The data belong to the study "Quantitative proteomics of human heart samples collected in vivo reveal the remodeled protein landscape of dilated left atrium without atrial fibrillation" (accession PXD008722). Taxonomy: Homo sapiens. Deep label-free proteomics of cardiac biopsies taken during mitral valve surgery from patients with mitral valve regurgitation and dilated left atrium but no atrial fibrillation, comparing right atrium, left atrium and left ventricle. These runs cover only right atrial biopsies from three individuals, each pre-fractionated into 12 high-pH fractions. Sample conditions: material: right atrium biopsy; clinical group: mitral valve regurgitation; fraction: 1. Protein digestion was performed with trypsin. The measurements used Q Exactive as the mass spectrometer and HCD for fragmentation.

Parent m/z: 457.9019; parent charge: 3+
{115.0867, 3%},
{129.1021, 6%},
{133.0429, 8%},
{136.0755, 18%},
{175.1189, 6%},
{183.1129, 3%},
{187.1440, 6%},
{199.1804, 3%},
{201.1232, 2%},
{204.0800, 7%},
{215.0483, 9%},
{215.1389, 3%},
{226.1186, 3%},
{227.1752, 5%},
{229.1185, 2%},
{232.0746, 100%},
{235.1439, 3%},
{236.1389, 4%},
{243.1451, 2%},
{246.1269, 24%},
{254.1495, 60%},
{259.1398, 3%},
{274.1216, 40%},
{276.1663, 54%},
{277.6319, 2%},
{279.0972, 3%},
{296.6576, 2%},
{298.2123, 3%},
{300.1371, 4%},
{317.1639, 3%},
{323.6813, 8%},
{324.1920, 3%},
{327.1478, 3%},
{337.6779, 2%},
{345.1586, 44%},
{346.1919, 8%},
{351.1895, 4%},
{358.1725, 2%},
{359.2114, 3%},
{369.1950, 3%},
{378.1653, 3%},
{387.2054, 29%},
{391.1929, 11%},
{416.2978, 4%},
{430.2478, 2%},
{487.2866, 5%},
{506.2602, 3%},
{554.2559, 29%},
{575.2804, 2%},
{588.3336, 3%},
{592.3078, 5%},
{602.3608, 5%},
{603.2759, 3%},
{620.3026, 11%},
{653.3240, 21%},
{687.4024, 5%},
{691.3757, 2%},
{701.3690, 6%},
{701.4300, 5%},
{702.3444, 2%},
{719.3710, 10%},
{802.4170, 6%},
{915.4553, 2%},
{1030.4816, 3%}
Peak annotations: 276.1663 y2; 554.2559 y4; 653.3240 y5; 136.0755 imm(Y); 391.1929 y3; 620.3026 b5; 719.3710 b6; 175.1189 y1; 592.3078 a5; 259.1398 y2-17; 603.2759 b5-17; 1030.4816 y8; 506.2602 internal KDYV; 378.1653 internal DYV; 702.3444 b6-17; 358.1725 internal NKD; 915.4553 y7; 691.3757 a6; 277.6319 y4^2+
Leading candidate: VNKDYVVYDTR
Certainty: 99%
Modified residues: none | Bonds covered: 8 of 10 | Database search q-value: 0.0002 | Protein: Titin (TTN, Q8WZ42) | Location: 30216-30226 | Measured neutral mass: 1370.684 Da